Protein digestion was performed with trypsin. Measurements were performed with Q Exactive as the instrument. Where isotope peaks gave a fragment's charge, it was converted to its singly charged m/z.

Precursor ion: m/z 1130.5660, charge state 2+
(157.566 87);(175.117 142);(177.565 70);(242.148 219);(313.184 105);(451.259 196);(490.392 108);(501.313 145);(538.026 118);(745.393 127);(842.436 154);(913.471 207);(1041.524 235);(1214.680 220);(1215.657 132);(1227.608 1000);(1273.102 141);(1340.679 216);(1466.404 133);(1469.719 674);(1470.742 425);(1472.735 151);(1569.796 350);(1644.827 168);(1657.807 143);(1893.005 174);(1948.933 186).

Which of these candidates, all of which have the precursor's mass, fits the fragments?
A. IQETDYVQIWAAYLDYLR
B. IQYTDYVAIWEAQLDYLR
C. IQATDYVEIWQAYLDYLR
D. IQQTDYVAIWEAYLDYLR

The answer is C, IQATDYVEIWQAYLDYLR.

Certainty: very strong
Interpreted peaks: 175.117 (y1); 242.148 (b2); 313.184 (b3); 451.259 (y3); 842.436 (y6); 913.471 (y7); 1041.524 (y8); 1227.608 (y9); 1340.679 (y10); 1469.719 (y11)